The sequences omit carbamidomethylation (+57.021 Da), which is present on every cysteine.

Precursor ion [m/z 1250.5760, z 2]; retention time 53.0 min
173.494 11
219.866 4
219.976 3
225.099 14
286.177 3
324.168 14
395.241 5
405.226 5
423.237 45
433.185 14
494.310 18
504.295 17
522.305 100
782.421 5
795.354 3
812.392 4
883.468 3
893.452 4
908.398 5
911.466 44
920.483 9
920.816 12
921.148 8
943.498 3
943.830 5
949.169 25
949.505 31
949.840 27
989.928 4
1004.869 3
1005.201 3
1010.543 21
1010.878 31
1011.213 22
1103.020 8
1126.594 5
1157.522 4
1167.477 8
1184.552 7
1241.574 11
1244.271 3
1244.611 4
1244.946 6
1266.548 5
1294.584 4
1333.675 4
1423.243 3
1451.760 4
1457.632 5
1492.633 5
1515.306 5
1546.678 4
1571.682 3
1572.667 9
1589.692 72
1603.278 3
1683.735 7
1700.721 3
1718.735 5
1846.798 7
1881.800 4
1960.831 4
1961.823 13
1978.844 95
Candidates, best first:
1. HSVVVPYEPPEVGSDCTTIHYN [0.99]
Mods: only the fixed ones
Calculated monoisotopic mass: 2499.1376 Da
Explained intensity: 66%
Backbone bonds with an ion: 14 of 21
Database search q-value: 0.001
Source protein: Cellular tumor antigen p53 (TP53, P04637)
Residues: 214-235
Observed mass: 2499.137 Da
Stretches of unproven order: H1-S2, P10-E11, G13-D15, C16-I19
Assignments:
173.494 11 ?
219.866 4 ?
219.976 3 ?
225.099 14 b2+
286.177 3 int. SVV
324.168 14 b3+
395.241 5 a4+
405.226 5 b4-H2O+
423.237 45 b4+
433.185 14 y3+
494.310 18 a5+
504.295 17 b5-H2O+
522.305 100 b5+
782.421 5 b7+
795.354 3 y14++
812.392 4 ?
883.468 3 a8+
893.452 4 b8-H2O+
908.398 5 y7+
911.466 44 b8+
920.483 9 ?
920.816 12 ?
921.148 8 ?
943.498 3 ?
943.830 5 ?
949.169 25 ?
949.505 31 ?
949.840 27 ?
989.928 4 y17++
1004.869 3 ?
1005.201 3 ?
1010.543 21 ?
1010.878 31 ?
1011.213 22 ?
1103.020 8 b20++
1126.594 5 ?
1157.522 4 ?
1167.477 8 y10+
1184.552 7 b21++
1241.574 11 p-H2O++
1244.271 3 ?
1244.611 4 ?
1244.946 6 ?
1266.548 5 y11+
1294.584 4 ?
1333.675 4 b12+
1423.243 3 ?
1451.760 4 ?
1457.632 5 ?
1492.633 5 y13+
1515.306 5 ?
1546.678 4 ?
1571.682 3 y14-H2O+
1572.667 9 y14-NH3+
1589.692 72 y14+
1603.278 3 ?
1683.735 7 ?
1700.721 3 y15-H2O+
1718.735 5 y15+
1846.798 7 ?
1881.800 4 y16+
1960.831 4 y17-H2O+
1961.823 13 y17-NH3+
1978.844 95 y17+

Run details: Organism: Homo sapiens. Proteins were subjected to digestion with trypsin. Fragmentation was carried out by HCD.